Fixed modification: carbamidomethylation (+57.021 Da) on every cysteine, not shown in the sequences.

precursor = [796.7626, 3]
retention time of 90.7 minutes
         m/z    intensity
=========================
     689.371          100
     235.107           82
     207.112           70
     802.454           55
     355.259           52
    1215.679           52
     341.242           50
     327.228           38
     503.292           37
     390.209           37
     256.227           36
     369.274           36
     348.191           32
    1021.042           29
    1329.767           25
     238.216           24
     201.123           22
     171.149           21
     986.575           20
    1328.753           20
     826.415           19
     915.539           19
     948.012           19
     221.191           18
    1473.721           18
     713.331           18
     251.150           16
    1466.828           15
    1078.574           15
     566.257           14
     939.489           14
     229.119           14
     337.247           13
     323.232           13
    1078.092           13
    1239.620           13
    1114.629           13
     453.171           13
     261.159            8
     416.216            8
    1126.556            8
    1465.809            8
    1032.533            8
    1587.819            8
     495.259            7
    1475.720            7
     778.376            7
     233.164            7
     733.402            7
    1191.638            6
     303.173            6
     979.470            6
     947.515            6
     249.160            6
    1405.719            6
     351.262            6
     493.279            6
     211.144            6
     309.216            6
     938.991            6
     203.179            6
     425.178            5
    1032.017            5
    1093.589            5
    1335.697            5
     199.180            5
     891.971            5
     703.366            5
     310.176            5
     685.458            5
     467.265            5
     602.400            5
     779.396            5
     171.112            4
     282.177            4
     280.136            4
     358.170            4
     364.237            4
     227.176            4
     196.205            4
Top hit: AYIFIDEAHITQALIWLSQR
Reliability: 99%
PTMs: none
Precursor mass error: +0.9 ppm
Cleavages seen: 14 of 19
Organism: Homo sapiens
Neutral mass: 2387.266 Da
Marked peaks:
mz,ion
199.180,LI-CO internal
201.123,LS internal
207.112,a2
227.176,LI internal
229.119,ID internal
233.164,IF-CO internal
235.107,b2
251.150,HI internal
261.159,IF internal
303.173,y2
348.191,b3
390.209,y3
453.171,DEAH internal
467.265,a4
495.259,b4
503.292,y4
689.371,y5
802.454,y6
915.539,y7
938.991,y16-NH3^2+
947.515,y16^2+
986.575,y8
1021.042,y17^2+
1114.629,y9
1215.679,y10
1328.753,y11
1329.767,y11 M+1
1465.809,y12
1473.721,b13

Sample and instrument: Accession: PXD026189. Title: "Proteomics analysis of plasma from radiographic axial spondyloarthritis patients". Species: Homo sapiens. The sample was digested using trypsin. Instrument of acquisition: Q Exactive HF.